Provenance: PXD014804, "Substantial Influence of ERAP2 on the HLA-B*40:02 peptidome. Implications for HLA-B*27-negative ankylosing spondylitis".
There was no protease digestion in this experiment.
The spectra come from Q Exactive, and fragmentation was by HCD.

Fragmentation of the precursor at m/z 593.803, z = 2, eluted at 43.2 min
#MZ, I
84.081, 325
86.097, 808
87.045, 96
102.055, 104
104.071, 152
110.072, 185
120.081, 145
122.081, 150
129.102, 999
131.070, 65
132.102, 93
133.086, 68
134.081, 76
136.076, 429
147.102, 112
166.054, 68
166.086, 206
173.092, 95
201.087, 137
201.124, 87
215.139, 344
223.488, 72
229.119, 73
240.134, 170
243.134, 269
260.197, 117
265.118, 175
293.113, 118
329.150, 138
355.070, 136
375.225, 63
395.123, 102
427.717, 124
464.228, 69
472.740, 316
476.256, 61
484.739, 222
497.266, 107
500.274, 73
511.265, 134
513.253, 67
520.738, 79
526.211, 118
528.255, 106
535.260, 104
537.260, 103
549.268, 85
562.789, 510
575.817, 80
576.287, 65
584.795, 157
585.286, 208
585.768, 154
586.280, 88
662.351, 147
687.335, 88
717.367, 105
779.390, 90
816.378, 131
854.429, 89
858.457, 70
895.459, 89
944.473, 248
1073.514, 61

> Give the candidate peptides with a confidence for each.
IEKETKEYF
Estimated confidence: 99%
Could also be: none in contention

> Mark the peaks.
[(166.086, "y1+"), (329.150, "y2+"), (687.335, "y5+"), (816.378, "y6+"), (944.473, "y7+"), (472.740, "y7++"), (1073.514, "y8+"), (537.260, "y8++"), (243.134, "b2+"), (500.274, "b4+"), (858.457, "b7+"), (511.265, "b8++"), (464.228, "y7-NH3++"), (528.255, "y8-H2O++"), (215.139, "a2+"), (584.795, "prec-H2O++"), (585.286, "prec-NH3++"), (265.118, "internal EY-CO"), (293.113, "internal EY"), (84.081, "immonium K-NH3"), (86.097, "immonium L/I"), (102.055, "immonium E"), (120.081, "immonium F"), (136.076, "immonium Y")]